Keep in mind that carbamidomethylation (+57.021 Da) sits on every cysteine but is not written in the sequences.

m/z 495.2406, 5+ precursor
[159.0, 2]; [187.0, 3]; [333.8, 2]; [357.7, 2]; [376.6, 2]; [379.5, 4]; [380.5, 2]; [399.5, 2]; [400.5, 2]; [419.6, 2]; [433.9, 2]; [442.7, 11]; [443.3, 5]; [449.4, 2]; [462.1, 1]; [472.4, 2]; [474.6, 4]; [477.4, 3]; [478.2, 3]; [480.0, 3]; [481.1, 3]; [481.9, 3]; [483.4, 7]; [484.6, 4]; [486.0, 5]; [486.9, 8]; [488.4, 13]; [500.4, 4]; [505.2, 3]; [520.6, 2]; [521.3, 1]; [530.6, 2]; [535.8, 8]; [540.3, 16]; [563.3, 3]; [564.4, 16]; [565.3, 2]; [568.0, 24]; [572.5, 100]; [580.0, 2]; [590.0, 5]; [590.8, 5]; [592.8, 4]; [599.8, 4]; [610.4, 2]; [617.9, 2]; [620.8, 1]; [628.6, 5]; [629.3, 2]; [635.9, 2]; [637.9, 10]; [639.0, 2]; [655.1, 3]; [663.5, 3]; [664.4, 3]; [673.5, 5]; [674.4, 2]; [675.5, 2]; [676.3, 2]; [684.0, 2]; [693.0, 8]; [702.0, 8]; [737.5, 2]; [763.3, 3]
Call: DAEGHIIRPVADAGADSYDRTDK, probability 90%
Modifications: none; Molecular formula: C103H162N32O39; Theoretical neutral mass: 2471.1677 Da; Precursor error: -0.4 ppm; Explained intensity: 20%; Cleavages seen: 5 of 22; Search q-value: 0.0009; Residues the ladder does not order: D1-A2, E3-D12, A15-D16, S17-K23
What each peak is: 564.4 is y10²⁺ | 442.7 is y7²⁺ | 637.9 is b12²⁺ | 535.8 is y9²⁺ or b10-H2O²⁺ | 693.0 is y13²⁺ or b14-H2O²⁺ | 702.0 is b14²⁺ | 673.5 is b13²⁺ | 599.8 is y11²⁺ | 187.0 is b2 | 159.0 is a2

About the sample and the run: Biological source: Magallana gigas. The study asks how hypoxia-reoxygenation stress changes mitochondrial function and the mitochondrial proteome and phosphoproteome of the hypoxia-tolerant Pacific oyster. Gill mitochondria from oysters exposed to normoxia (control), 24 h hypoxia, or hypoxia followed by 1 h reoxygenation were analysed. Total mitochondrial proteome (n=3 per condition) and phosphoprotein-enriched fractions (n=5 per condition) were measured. Sample details: material: gill mitochondria; extract: phosphoprotein-enriched mitochondrial proteins. Digestion protease: trypsin. Low-resolution MS/MS; allow 0.5 m/z on fragment masses.